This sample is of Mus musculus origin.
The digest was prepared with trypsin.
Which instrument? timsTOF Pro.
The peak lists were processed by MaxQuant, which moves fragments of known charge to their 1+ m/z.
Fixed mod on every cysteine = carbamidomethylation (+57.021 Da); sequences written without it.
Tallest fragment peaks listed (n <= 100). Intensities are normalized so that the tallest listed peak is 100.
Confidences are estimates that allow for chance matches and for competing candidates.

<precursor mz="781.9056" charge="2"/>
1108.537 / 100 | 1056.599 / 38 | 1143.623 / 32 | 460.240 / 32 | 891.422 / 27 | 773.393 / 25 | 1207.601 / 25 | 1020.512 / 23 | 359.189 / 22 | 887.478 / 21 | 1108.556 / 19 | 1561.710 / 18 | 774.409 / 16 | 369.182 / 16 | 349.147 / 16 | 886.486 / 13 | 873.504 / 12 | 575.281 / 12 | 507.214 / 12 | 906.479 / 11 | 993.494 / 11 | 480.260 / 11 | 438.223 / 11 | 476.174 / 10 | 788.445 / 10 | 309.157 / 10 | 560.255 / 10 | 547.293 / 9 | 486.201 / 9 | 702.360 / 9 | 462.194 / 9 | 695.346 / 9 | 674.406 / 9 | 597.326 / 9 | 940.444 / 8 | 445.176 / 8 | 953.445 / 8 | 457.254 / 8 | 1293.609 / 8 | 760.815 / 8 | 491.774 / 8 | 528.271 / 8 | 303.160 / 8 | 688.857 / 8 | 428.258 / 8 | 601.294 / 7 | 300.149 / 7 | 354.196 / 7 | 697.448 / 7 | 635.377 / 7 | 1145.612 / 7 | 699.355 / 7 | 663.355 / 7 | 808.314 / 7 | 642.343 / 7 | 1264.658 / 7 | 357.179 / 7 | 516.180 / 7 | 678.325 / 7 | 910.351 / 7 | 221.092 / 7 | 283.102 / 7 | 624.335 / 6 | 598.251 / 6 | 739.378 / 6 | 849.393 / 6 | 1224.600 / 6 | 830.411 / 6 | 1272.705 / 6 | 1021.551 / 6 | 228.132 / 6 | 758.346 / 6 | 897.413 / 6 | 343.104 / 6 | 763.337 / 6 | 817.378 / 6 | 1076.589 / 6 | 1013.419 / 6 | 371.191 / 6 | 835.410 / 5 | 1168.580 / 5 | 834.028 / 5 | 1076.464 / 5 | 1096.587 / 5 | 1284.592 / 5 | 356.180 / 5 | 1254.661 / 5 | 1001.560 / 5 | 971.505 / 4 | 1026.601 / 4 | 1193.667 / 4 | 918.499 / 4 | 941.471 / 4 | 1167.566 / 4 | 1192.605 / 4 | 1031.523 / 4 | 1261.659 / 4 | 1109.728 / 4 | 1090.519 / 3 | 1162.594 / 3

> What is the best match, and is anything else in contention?
GYAQSGLLAEITPDK (0.99)

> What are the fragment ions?
1056.599 y10, 1143.623 y11, 460.240 y4, 773.393 y7, 359.189 y3, 886.486 y8, 507.214 b5, 702.360 y6, 491.774 y9-NH3²⁺, 663.355 y13-NH3²⁺, 221.092 b2, 1254.661 y12-NH3

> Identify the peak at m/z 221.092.
m/z 221.092 corresponds to b2, i.e. the first 2 residues (GY), charge 1+.

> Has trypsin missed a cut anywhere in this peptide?
It has none.

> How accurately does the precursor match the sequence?
The calculated value is m/z 781.9067, and the resulting error is -1.4 ppm.